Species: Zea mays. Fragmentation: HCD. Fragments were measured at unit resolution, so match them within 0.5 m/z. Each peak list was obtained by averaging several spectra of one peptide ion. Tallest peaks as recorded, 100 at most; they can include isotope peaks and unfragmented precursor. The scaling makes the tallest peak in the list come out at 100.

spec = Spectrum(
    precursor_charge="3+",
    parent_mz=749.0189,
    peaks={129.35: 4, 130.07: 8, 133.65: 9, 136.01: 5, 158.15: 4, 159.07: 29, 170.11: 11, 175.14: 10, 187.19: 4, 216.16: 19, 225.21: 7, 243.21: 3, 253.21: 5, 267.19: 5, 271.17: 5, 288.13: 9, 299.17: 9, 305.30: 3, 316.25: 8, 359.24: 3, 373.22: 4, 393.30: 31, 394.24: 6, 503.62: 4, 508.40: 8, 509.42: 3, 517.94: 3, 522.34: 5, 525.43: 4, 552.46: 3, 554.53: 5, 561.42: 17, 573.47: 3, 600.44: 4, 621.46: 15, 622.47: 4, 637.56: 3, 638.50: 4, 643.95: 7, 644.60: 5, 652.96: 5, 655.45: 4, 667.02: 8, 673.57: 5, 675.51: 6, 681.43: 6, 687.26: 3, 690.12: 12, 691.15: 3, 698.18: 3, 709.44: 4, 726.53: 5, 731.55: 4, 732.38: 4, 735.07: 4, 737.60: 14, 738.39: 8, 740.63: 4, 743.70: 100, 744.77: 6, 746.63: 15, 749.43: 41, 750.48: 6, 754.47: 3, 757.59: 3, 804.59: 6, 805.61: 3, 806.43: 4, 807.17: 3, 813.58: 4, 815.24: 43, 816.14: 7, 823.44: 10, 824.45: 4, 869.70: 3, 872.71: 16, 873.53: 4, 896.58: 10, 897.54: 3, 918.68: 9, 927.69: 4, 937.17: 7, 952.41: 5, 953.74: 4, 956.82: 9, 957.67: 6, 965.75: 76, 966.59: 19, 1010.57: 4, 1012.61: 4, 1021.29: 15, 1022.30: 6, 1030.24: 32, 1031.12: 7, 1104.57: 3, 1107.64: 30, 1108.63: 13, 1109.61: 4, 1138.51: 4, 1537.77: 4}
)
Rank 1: WEGEDHLRDPNFQLDAFR
Certainty: 99%
PTMs: none
Molecular formula: C100H141N29O31
Intensity explained: 47%
Residues whose order the peaks leave open: R8-D9, F12-Q13, A16-F17
Explained peaks:
965.75: y_16++
815.24: y_13++
1030.24: y_17++
393.30: y_3+
1107.64: y_9+
159.07: imm W
872.71: y_14++
621.46: y_5+
1021.29: y_17-H2O++
746.63: y_12++
737.60: y_12-H2O++
1108.63: y_9+ iso1
690.12: y_11++
175.14: y_1+
896.58: y_7+
299.17: b_2-NH3+
288.13: a_2+
316.25: b_2+
508.40: y_4+
937.17: y_15++
675.51: b_11++
394.24: y_3+ iso1
554.53: y_9++
731.55: y_6-H2O+
373.22: b_3+
622.47: y_5+ iso1
1010.57: y_8+
1138.51: b_9+
158.15: y_1-NH3+
897.54: y_7+ iso1
509.42: y_4+ iso1
754.47: b_6+